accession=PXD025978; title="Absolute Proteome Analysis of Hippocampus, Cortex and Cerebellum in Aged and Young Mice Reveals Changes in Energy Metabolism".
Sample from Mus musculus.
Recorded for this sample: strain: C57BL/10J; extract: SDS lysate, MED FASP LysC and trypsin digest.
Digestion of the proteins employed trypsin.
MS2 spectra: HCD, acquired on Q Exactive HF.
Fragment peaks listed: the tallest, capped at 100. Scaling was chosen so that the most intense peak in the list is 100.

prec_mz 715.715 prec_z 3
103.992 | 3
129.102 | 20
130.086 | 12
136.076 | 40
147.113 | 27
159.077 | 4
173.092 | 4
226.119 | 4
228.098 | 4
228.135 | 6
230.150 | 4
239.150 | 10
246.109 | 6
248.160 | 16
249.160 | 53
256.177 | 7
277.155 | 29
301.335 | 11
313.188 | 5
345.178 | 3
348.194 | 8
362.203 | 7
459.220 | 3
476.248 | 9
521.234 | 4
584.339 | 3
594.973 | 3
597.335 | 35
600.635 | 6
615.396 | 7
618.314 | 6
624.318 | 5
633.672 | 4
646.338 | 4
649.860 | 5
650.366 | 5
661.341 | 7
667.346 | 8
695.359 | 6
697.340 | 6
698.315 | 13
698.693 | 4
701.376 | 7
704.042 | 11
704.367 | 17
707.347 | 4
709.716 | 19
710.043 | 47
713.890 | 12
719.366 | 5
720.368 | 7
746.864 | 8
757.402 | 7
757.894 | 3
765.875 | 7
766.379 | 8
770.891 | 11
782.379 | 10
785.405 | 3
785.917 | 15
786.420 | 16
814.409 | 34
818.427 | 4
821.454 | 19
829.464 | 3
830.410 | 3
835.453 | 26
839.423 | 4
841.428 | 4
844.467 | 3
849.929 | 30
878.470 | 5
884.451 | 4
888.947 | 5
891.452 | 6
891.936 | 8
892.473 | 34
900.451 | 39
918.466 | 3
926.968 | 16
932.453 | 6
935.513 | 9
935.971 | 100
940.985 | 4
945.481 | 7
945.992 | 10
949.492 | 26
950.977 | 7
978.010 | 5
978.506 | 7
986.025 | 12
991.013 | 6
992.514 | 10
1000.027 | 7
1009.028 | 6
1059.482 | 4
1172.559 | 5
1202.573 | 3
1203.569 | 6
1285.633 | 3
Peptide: VRIFVPARNNMQSGVNNTK
ID confidence: almost certain, 99%
Mods: none; Theoretical neutral mass: 2144.1273 Da; Intensity explained: 35%; Backbone bonds with an ion: 12 of 18; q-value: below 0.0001; Source protein: NADH dehydrogenase [ubiquinone] iron-sulfur protein 4, mitochondrial (Ndufs4, Q9CXZ1); Residues: 77-95; Taxon: Mus musculus; Order not shown by the fragments: V1-R2, F4-V5, P6-N10
Assigned peaks:
147.113  y1
248.160  y2
362.203  y3
476.248  y4
719.366  y7
765.875  y14++
888.947  y16++
945.481  y17++
256.177  b2
615.396  b5
584.339  b10++
649.860  b11++
713.890  b12++
757.402  b13++
785.917  b14++
835.453  b15++
892.473  b16++
949.492  b17++
1000.027  b18++
129.102  y1-H2O
130.086  y1-NH3
230.150  y2-H2O
345.178  y3-NH3
173.092  y3-NH3++
459.220  y4-NH3
239.150  b2-NH3
940.985  b17-NH3++
991.013  b18-H2O++
709.716  parent-H2O+++
710.043  parent-NH3+++
650.366  b11++ M+1
766.379  y14++ M+1
786.420  b14++ M+1